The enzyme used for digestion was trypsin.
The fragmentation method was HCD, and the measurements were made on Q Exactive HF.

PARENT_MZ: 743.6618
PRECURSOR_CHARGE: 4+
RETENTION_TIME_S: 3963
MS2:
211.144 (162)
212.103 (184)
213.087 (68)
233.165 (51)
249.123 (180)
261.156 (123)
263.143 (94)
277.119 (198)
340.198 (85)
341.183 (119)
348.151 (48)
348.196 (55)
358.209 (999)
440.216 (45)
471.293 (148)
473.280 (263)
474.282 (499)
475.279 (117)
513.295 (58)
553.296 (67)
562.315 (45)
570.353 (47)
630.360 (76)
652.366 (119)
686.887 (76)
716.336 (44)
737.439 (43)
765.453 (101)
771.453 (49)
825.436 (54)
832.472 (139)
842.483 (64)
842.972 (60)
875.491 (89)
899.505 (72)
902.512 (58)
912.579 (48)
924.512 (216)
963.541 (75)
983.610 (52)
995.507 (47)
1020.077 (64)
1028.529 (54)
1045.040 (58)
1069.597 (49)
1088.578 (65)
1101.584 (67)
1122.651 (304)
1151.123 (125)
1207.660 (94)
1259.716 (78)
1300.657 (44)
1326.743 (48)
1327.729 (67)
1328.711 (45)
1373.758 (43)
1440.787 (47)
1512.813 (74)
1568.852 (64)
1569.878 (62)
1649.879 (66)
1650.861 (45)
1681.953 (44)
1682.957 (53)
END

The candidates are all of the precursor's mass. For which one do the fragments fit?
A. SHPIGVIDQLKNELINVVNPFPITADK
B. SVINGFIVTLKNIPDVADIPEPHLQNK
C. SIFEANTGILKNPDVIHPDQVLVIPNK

The peptide is SIFEANTGILKNPDVIHPDQVLVIPNK (C).

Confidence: 0.99
Annotated peaks: 261.16 y2 +NK | 358.21 y3 +P | 471.29 y4 +I | 570.35 y5 +V | 513.30 y9(2+) | 1122.65 y10 +P | 1259.72 y11 +H | 630.36 y11(2+) | 842.48 y15(2+) | 899.51 y16(2+) +N | 963.54 y17(2+) +K | 1020.08 y18(2+) +L | 832.47 y23(3+) | 875.49 y24(3+) +E | 924.51 y25(3+) +F | 348.20 b3 +SIF | 340.20 y3-H2O | 341.18 y3-NH3 | 1568.85 y14-H2O | 1569.88 y14-NH3 | 1028.53 b10-H2O | 211.14 IP internal | 212.10 NP internal | 213.09 PD internal | 249.12 FE-CO internal | 277.12 FE internal | 440.22 PDQV internal | 553.30 PDQVL internal | 652.37 PDQVLV internal